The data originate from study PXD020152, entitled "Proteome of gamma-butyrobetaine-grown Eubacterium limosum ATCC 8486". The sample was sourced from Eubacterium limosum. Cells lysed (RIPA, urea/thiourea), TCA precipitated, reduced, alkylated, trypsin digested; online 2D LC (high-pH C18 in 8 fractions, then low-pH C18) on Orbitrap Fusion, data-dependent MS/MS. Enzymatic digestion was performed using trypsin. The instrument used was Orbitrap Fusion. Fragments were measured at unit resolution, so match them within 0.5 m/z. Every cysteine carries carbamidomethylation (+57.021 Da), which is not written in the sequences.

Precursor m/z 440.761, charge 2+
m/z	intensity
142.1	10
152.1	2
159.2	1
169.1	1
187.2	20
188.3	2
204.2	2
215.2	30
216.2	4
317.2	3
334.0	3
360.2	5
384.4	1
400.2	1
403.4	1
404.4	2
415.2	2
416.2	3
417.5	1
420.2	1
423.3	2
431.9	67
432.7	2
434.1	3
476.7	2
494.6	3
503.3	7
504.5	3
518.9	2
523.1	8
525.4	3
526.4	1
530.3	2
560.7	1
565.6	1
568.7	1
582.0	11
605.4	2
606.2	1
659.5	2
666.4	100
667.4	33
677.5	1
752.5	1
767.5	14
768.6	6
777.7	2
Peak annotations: 204.2 y2 +GK, 317.2 y3 +I, 416.2 y4 +V, 503.3 y5 +S, 666.4 y6 +Y, 767.5 y7 +T, 215.2 b2 +IT, 360.2 b3-H2O, 187.2 a2 or y2-NH3, 431.9 precursor-H2O 2+, 504.5 y5 M+1, 667.4 y6 M+1, 768.6 y7 M+1
Interpretation: ITYSVIGK, almost certain
Formula: C41H69N9O12 | Calculated monoisotopic mass: 879.5066 Da | Backbone bonds with an ion: 6 of 7 | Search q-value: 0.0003 | Order not fixed by the main ion series: G7-K8